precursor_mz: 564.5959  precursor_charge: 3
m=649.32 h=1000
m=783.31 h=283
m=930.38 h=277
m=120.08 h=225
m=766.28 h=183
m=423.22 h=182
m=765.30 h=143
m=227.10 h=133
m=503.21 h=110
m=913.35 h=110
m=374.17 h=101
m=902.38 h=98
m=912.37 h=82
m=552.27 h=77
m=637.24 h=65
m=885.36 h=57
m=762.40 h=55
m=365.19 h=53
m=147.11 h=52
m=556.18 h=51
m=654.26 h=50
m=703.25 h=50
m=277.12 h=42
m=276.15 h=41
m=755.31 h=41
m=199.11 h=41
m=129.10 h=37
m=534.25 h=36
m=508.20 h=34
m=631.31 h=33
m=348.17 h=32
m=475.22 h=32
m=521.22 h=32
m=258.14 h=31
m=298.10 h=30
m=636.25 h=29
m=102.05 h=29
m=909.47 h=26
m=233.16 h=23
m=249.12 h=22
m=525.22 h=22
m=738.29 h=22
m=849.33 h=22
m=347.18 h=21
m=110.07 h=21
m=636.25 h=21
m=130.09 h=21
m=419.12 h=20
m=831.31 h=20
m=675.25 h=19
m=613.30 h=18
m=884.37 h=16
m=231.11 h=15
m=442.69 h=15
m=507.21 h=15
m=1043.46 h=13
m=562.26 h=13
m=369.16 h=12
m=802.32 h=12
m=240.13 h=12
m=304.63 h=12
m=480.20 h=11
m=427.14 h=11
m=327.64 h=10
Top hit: QVHC[Carbamidomethyl]EEFIPEFEK [99%]
Modified residues: carbamidomethylation on C4
Molecular formula: C76H110N18O24S
Calculated monoisotopic mass: 1690.7661 Da
Mass error: -0.1 ppm
Explained intensity: 90%
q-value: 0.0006
Matched peaks: y5 at 649.32, b6 at 783.31, b7 at 930.38, imm. F at 120.08, b6-NH3 at 766.28, y3 at 423.22, b6-H2O at 765.30, internal PE at 227.10, internal PEFE at 503.21, b7-NH3 at 913.35, internal PEF at 374.17, a7 at 902.38, b7-H2O at 912.37, y4 at 552.27, b5-NH3 at 637.24, y6 at 762.40, b3 at 365.19, y1 at 147.11, internal HC[Carbamidomethyl]EE at 556.18, b5 at 654.26, internal EF at 277.12, y2 at 276.15, a6 at 755.31, internal PE-CO at 199.11, y1-H2O at 129.10, y4-H2O at 534.25, b4-NH3 at 508.20, y5-H2O at 631.31, b3-NH3 at 348.17, y2-H2O at 258.14, internal HC[Carbamidomethyl] at 298.10, imm. E at 102.05, y7 at 909.47, internal EF-CO at 249.12, b4 at 525.22, b3-H2O at 347.18, imm. H at 110.07, b5-H2O at 636.25, y1-NH3 at 130.09, internal C[Carbamidomethyl]EE at 419.12, b4-H2O at 507.21, b8 at 1043.46, internal HC[Carbamidomethyl]E at 427.14, b5 2+ at 327.64

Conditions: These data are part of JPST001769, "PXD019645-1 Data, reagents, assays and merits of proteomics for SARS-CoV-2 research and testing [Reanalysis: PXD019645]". The enzyme used for digestion was trypsin. Source instrument: Orbitrap Fusion Lumos.